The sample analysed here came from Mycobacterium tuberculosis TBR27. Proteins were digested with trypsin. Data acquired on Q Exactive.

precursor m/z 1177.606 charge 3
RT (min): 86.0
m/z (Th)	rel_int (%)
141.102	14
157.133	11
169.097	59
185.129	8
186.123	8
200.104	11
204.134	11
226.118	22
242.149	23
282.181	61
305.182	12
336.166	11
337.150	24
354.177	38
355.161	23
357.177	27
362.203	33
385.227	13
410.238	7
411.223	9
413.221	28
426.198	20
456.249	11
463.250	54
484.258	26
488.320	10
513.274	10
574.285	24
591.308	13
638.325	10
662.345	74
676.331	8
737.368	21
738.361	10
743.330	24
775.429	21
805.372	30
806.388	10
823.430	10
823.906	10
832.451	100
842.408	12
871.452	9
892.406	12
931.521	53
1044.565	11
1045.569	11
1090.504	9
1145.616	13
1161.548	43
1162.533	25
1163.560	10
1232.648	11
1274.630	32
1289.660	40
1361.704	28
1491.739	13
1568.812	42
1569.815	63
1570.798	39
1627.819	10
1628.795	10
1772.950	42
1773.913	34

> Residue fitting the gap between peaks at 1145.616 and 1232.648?
A residue mass of 87.032, that of serine (S), matches the observed gap of 87.032.

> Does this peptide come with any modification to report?
None.

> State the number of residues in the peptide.
The peptide is 37 residues long.

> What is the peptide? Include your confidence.
AIGDVGYESPTAIQAATIPALMAGSDVVGLAQTGTGK (very high)

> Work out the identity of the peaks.
| m/z | ion |
|---|---|
| 832.451 | y9 |
| 662.345 | y7 |
| 282.181 | internal-IPA |
| 169.097 | internal-PA |
| 463.250 | y5 |
| 931.521 | y10 |
| 1161.548 | b12 |
| 1289.660 | y14 |
| 362.203 | y4 |
| 1274.630 | b13 |
| 805.372 | b8 |
| 413.221 | internal-PALM |
| 357.177 | b4 |
| 484.258 | internal-PALMA |
| 1162.533 | b12 13C |
| 574.285 | y6-NH3 |
| 242.149 | b3 |
| 737.368 | y16-H2O 2+ |
| 775.429 | y8 |
| 141.102 | internal-PA-CO |
| 1491.739 | y16 |
| 591.308 | y6 |
| 1145.616 | y12 |
| 892.406 | b9 |
| 305.182 | y3 |
| 157.133 | a2 |
| 456.249 | b5 |
| 204.134 | y2 |
| 1232.648 | y13 |
| 200.104 | internal-QA |
| 806.388 | b8 13C |
| 1628.795 | b17-NH3 |
| 1090.504 | b11 |
| 186.123 | y2-H2O |
| 185.129 | b2 |
| 676.331 | b7 |

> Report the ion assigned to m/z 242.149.
m/z 242.149 represents b3, namely the first 3 residues (AIG), charge 1+.

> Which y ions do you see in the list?
y2, y3, y4, y5, y6, y7, y8, y9, y10, y12, y13, y14 and y16.